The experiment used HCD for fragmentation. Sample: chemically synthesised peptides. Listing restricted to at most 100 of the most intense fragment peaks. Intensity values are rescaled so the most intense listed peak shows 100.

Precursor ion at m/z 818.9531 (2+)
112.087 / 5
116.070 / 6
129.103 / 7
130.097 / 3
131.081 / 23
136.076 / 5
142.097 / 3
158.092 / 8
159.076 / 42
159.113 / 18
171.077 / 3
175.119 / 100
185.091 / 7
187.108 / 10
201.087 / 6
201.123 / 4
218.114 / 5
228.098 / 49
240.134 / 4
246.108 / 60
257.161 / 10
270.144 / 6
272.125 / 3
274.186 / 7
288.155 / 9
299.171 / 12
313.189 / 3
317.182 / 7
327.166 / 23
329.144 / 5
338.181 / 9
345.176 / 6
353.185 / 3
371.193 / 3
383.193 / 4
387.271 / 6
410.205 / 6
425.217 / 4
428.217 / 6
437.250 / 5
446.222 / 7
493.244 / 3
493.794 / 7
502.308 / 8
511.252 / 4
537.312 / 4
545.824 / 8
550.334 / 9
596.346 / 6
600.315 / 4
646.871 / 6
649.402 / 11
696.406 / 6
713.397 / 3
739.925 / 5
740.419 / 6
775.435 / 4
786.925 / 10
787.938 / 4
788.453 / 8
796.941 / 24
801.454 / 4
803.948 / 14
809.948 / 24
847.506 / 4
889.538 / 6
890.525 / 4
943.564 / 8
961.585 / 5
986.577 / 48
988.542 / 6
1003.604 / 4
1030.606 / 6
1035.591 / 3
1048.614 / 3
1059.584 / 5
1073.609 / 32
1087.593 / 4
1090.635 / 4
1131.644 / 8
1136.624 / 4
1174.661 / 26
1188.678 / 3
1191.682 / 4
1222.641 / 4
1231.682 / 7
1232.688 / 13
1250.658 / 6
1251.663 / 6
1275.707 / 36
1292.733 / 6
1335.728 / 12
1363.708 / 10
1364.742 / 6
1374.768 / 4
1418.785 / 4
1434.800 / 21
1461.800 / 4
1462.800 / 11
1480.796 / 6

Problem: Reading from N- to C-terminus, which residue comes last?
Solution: R (arginine).

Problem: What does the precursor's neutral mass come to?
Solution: Evaluating 2 × (m/z − 1.00728) gives 1635.892 Da.

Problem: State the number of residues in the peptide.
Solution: It contains 15 residues.

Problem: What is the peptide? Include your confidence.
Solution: SASVTTSPTRVYLVR - very strong, 99%

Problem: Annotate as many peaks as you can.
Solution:
| m/z | ion |
|---|---|
| 175.119 | y1 |
| 246.108 | b3 |
| 228.098 | b3-18 |
| 986.577 | y8-17 |
| 159.076 | b2 |
| 1275.707 | y11-17 |
| 1073.609 | y9-17 |
| 1174.661 | y10-17 |
| 809.948 | prec-18^2 |
| 131.081 | a2 |
| 327.166 | b4-18 |
| 1434.800 | a14 |
| 159.113 | internal SV-28 |
| 1335.728 | a13 |
| 649.402 | y5 |
| 1462.800 | b14 |
| 1363.708 | b13 |
| 187.108 | internal SV |
| 257.161 | y2-17 |
| 288.155 | internal SVT |
| 550.334 | y4 |
| 545.824 | y9^2 |
| 158.092 | y1-17 |
| 502.308 | y8^2 |
| 274.186 | y2 |
| 493.794 | y8-17^2 |
| 317.182 | a4 |
| 185.091 | internal SP |
| 446.222 | b5 |
| 345.176 | b4 |
| 646.871 | y11^2 |
| 387.271 | y3 |
| 270.144 | internal SVT-18 |
| 1251.663 | b12 M+1 |
| 696.406 | y12^2 |
| 428.217 | b5-18 |
| 596.346 | y10^2 |
| 1250.658 | b12 |
| 889.538 | y7-17 |
| 1292.733 | y11 |
| 112.087 | imm. R-17 |
| 218.114 | a3 |
| 1059.584 | a11 |
| 136.076 | imm. Y |
| 739.925 | y13^2 |
| 201.123 | internal VT |
| 775.435 | y14^2 |
| 1222.641 | a12 |
| 1090.635 | y9 |
| 1374.768 | y12-17 |
| 1003.604 | y8 |
| 1191.682 | y10 |
| 1461.800 | y13-17 |
| 537.312 | y9-17^2 |
| 1087.593 | b11 |

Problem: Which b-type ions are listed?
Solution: b2, b3, b4, b5, b11, b12, b13 and b14.

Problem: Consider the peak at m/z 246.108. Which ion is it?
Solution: Assignment for m/z 246.108: b3, i.e. the first 3 residues (SAS), charge 1+.

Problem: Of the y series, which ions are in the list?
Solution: y1, y2, y3, y4, y5, y8, y9, y10, y11, y12, y13 and y14.